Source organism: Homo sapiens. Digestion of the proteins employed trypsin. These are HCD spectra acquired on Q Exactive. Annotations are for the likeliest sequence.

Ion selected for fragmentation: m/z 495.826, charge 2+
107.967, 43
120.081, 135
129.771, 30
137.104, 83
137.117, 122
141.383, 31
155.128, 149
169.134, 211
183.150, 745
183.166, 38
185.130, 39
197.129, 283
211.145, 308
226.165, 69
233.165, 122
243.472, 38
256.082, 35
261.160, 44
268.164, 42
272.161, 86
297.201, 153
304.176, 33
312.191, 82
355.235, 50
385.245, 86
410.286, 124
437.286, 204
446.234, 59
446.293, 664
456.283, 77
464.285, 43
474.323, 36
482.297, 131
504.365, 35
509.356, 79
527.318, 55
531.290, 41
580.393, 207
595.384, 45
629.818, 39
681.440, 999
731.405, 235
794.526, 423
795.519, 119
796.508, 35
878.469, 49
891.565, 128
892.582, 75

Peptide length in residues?
The peptide has 10 residues.

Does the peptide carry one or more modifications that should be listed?
Yes, as follows: a heavy SILAC label on K10.

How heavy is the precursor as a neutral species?
Neutral mass: 989.637 Da; formula: (m/z − 1.00728) × 2.

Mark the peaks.
137.117 [y1-H2O], 155.128 [y1], 169.134 [a2], 183.150 [internal PI-CO], 185.130 [internal IA], 197.129 [b2], 211.145 [internal PI], 226.165 [y2], 272.161 [internal TAV], 297.201 [y3], 312.191 [internal PIT], 355.235 [internal AVIA], 385.245 [internal ITAV], 410.286 [y4], 437.286 [y9-H2O++], 446.293 [y9++], 464.285 [b5-H2O], 482.297 [b5], 509.356 [y5], 580.393 [y6], 595.384 [internal PITAVI], 681.440 [y7], 794.526 [y8]

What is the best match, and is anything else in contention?
VPITAVIAAK[Label:13C(6)15N(2)] 99%

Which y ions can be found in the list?
y1, y2, y3, y4, y5, y6, y7, y8 and y9.

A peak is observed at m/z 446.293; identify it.
The ion observed at m/z 446.293 is y9++. It represents the last 9 residues (PITAVIAAK), charge 2+.

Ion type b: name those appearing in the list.
b2 and b5.

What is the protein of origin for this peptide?
Tripeptidyl-peptidase 2 (TPP2, P29144), residues 629 to 638.